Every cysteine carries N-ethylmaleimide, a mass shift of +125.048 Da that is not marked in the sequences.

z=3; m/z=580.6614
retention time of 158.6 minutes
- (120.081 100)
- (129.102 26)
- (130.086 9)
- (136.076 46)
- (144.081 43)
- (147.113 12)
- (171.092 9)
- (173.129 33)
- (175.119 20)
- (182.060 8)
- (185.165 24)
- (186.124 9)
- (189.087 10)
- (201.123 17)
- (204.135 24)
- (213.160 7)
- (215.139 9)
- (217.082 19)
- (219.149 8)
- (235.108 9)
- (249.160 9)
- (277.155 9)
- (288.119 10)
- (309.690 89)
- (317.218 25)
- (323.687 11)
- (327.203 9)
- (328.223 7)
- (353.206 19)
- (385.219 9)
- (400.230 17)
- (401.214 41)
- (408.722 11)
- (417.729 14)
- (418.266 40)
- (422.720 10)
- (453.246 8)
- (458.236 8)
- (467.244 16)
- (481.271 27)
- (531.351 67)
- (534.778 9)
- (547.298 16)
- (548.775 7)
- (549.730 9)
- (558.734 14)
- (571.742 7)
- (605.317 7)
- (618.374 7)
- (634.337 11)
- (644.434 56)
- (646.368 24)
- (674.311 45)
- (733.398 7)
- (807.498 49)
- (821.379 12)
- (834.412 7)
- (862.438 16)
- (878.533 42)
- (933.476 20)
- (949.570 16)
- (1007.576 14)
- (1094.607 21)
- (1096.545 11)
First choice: RKDFVSEAYLLTLGK - 99%
Chemical formula: C80H130N20O23
Calculated mass: 1738.9618 Da
Cleavages seen: 12 of 14
Observed mass: 1738.962 Da
Peak identities:
imm F 120.081
y(1)-H2O 129.102
y(1)-NH3 130.086
imm Y 136.076
y(1) 147.113
y(2)-H2O 186.124
internal-SE-CO 189.087
y(4)-NH3(2+) 201.123
y(2) 204.135
internal-LT 215.139
internal-SE 217.082
internal-AY 235.108
internal-YL-CO 249.160
internal-YL 277.155
internal-SEA 288.119
y(3) 317.218
b(5)(2+) 323.687
internal-LLT 328.223
b(3) 400.230
y(4) 418.266
b(7)-H2O(2+) 422.720
b(8)-H2O(2+) 458.236
b(8)(2+) 467.244
y(5) 531.351
b(4) 547.298
b(9)(2+) 548.775
b(10)(2+) 605.317
a(5) 618.374
y(6) 644.434
b(5) 646.368
b(6) 733.398
y(7) 807.498
b(7) 862.438
y(8) 878.533
b(8) 933.476
y(9) 1007.576
y(10) 1094.607
b(9) 1096.545

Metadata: Sampled organism(s): Drosophila melanogaster. Conditions of this sample: strain: S2R+; material: cells; genotype: control knockdown (lacZ dsRNA). The digesting enzyme was trypsin. Instrument = Q Exactive Plus; fragmentation = HCD.